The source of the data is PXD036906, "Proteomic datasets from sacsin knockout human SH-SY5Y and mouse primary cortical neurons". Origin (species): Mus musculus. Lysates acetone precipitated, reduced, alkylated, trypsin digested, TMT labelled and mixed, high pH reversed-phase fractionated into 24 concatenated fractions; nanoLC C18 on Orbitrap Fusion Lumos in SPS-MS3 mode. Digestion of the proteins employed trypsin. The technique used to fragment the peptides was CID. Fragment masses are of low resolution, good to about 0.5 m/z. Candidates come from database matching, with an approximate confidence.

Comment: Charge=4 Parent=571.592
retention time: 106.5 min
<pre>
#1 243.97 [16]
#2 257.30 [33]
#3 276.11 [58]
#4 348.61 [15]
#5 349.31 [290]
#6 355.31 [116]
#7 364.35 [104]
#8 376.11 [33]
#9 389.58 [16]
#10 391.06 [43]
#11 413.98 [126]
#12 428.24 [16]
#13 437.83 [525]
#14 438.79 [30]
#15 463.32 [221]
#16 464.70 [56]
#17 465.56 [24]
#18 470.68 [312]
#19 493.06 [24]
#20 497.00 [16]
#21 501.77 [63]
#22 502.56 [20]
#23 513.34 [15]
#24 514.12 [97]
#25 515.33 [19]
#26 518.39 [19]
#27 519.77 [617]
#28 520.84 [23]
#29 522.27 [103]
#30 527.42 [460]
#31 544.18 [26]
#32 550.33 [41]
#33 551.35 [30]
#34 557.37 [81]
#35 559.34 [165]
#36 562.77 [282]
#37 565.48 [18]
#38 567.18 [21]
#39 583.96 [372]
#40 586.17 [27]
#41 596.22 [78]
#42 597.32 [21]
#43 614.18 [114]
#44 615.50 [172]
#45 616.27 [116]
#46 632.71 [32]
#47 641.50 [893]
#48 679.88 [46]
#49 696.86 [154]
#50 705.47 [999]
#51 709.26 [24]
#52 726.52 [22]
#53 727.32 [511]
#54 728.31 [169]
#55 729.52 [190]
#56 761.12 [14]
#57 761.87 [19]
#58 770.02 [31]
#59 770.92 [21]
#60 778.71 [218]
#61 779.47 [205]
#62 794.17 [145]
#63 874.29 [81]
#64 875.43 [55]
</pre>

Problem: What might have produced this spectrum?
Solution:
  (tmt)-LLASLFQDLQVEALHK(tmt), high, 99%

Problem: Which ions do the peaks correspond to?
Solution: [(376.11, "y1"), (349.31, "y4(2+)"), (463.32, "y6(2+)"), (583.96, "y8(2+)"), (641.50, "y9(2+)"), (705.47, "y10(2+)"), (470.68, "y10(3+)"), (778.71, "y11(2+)"), (519.77, "y11(3+)"), (557.37, "y12(3+)"), (614.18, "b4"), (727.32, "b5"), (364.35, "b5(2+)"), (874.29, "b6"), (437.83, "b6(2+)"), (559.34, "b8(2+)"), (679.88, "b10(2+)"), (729.52, "b11(2+)"), (794.17, "b12(2+)"), (596.22, "b4-18"), (709.26, "b5-18"), (527.42, "b3 or y7(2+)"), (597.32, "b4-18 13C"), (728.31, "b5 13C"), (875.43, "b6 13C")]

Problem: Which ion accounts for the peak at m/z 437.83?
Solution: That peak, m/z 437.83, is b6(2+): the first 6 residues (LLASLF), charge 2+.